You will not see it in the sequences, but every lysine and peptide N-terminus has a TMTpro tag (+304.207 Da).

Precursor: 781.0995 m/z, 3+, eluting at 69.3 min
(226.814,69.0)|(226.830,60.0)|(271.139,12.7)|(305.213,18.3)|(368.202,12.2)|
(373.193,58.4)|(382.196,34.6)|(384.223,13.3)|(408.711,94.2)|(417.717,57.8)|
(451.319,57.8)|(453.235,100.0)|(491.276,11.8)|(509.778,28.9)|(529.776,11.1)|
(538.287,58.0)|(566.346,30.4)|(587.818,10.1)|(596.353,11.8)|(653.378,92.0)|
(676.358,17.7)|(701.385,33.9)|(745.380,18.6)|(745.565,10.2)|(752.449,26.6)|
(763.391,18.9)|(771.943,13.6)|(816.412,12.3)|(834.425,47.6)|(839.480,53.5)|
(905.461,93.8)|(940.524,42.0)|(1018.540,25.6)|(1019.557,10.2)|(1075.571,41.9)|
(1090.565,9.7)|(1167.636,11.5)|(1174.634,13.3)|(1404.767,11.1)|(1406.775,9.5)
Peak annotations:
- 451.319: y1
- 566.346: y2
- 653.378: y3
- 752.449: y4
- 839.480: y5
- 940.524: y6
- 491.276: b2
- 676.358: b4
- 763.391: b5
- 834.425: b6
- 905.461: b7
- 1018.540: b8
- 1075.571: b9
- 1174.634: b10
- 745.380: b5-H2O
- 816.412: b6-H2O
- 271.139: int. GVN
- 384.223: int. LGVN
- 305.213: tag ion
Best match: ADANSAALGVNLTSVSDK
Est. probability: 0.99
Formula: C87[13C]14H171N23[15N]4O35
Precursor mass error: -0.7 ppm
Bond coverage: 14 of 17
Measured neutral mass: 2340.277 Da
Residues the ladder does not order: A1-D2, A3-N4, N11-L12

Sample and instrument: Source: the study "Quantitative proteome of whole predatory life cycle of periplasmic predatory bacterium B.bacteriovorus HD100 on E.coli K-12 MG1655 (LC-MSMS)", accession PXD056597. The sample originates from Bdellovibrio bacteriovorus HD100. The digesting enzyme was trypsin. Source instrument: Orbitrap Fusion Lumos.